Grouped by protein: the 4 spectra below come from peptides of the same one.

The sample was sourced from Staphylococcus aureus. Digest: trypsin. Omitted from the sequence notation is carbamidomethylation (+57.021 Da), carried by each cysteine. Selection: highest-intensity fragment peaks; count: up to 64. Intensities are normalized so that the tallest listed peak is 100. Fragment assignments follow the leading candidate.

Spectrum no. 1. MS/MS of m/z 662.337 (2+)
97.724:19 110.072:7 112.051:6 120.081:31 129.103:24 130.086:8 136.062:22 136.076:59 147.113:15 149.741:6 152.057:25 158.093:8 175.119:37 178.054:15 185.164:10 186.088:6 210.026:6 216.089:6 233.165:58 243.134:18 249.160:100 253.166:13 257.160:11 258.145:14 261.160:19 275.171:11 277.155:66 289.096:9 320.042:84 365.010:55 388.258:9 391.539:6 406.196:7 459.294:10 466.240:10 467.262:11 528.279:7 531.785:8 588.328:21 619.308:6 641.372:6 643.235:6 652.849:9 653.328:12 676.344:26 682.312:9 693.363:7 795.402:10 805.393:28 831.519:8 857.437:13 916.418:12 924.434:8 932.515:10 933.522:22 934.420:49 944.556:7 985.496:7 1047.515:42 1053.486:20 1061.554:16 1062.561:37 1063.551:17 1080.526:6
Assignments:
147.113: y1 +K
275.171: y2 +Q
388.258: y3 +I
459.294: y4 +A
676.344: y6 +GC
805.393: y7 +E
934.420: y8 +E
1047.515: y9 +I
277.155: b2 +LY
129.103: y1-H2O
130.086: y1-NH3
257.160: y2-H2O
258.145: y2-NH3
916.418: y8-H2O
249.160: a2
653.328: prec-H2O++
289.096: int GCA
406.196: int YIE
136.076: Imm-Y
Candidate: LYIEEGCAIQK - high

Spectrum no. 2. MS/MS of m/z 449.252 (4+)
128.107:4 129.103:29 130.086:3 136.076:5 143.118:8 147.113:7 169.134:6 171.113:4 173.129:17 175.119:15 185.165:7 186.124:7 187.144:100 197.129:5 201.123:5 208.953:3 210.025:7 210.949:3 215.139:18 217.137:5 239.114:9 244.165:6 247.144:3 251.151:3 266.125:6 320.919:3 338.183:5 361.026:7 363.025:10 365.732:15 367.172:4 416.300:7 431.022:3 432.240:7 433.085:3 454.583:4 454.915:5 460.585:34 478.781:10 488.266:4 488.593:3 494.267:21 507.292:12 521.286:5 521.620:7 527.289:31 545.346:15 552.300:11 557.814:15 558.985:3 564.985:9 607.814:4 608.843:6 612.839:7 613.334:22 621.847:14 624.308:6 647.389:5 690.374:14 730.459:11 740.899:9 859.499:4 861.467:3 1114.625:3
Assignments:
175.119: y1 +R
416.300: y3 +IK
545.346: y4 +E
730.459: y6 +GK
365.732: y6++
859.499: y7 +E
478.781: y8++ +P
507.292: y9++ +G
1114.625: y10 +T
557.814: y10++
621.847: y11++ +Q
690.374: y12++ +H
460.585: y12+++
740.899: y13++ +T
494.267: y13+++
527.289: y14+++ +V
564.985: y15+++ +L
215.139: b2 +TL
612.839: y11-H2O++
613.334: y11-NH3++
197.129: b2-H2O
187.144: a2
173.129: int VT-CO
186.124: int GK
201.123: int VT
239.114: int TH
266.125: int HQ
338.183: int VTH
367.172: int THQ
Candidate: TLVTHQTGPEGKEIKR - high

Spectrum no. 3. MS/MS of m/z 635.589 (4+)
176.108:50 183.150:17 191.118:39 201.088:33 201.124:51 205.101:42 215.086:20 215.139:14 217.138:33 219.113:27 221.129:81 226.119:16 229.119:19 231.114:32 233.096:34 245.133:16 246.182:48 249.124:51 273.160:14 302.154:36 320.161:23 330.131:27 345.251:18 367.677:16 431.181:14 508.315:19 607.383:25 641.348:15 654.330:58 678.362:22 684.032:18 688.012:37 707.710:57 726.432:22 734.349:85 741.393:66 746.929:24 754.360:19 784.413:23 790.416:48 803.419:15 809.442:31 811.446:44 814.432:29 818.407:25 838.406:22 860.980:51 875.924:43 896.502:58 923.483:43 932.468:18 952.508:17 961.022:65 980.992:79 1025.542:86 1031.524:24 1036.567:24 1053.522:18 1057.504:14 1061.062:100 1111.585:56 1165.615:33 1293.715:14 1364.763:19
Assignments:
246.182: y2 +VK
345.251: y3 +V
508.315: y4 +Y
607.383: y5 +V
809.442: y7 +SD
923.483: y8 +N
1036.567: y9 +L
1165.615: y10 +E
1293.715: y11 +K
746.929: y13++ +KA
811.446: y14++ +E
860.980: y15++ +V
896.502: y16++ +A
961.022: y17++ +E
1025.542: y18++ +E
684.032: y18+++
1061.062: y19++ +A
707.710: y19+++
1111.585: y20++ +T
741.393: y20+++
790.416: y21+++ +F
952.508: y17-NH3++
191.118: int AF-CO
201.088: int AE
201.124: int VE-CO
219.113: int AF
221.129: int FT-CO
229.119: int VE
231.114: int FT-H2O
249.124: int FT
320.161: int AFT
330.131: int AEE
431.181: int TAEE
Candidate: VAFTAEEAVEKAKELNSDVYVVK - high

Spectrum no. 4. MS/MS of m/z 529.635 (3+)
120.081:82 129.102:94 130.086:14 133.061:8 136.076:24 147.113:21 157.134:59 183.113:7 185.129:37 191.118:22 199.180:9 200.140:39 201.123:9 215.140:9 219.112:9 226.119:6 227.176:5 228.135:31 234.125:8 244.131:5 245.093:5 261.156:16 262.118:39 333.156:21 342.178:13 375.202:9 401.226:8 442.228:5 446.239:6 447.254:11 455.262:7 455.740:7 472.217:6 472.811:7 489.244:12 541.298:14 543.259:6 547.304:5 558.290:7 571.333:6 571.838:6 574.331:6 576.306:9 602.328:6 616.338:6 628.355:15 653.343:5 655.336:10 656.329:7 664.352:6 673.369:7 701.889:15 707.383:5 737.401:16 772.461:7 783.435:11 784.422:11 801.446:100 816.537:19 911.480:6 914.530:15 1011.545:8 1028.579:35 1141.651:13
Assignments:
147.113: y1 +K
261.156: y2 +N
447.254: y4 +SV
576.306: y5 +E
801.446: y7 +PK
401.226: y7++
914.530: y8 +I
1028.579: y9 +N
1141.651: y10 +I
571.333: y10++
628.355: y11++ +N
701.889: y12++ +F
737.401: y13++ +A
185.129: b2 +IA
446.239: b4 +FN
673.369: b6 +IN
129.102: y1-H2O
130.086: y1-NH3
244.131: y2-NH3
558.290: y5-H2O
783.435: y7-H2O
784.422: y7-NH3
1011.545: y9-NH3
157.134: a2
191.118: int AF-CO
200.140: int NI-CO
219.112: int AF
228.135: int NI
234.125: int FN-CO
262.118: int FN
333.156: int AFN
342.178: int NIN
375.202: int FNI
442.228: int PKES
455.262: int NINI
489.244: int FNIN
541.298: int PKESV
120.081: Imm-F
571.838: y10++ 13C
Candidate: IAFNINIPKESVNK - high

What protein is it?
Succinate--CoA ligase [ADP-forming] subunit beta (sucC, P66871).

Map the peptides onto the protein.
VAFTAEEAVEKAKELNSDVYVVK (24-46), TLVTHQTGPEGKEIKR (80-95), LYIEEGCAIQK (96-106), IAFNINIPKESVNK (163-176).

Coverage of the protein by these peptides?
Covered residues: 64/388 (16%).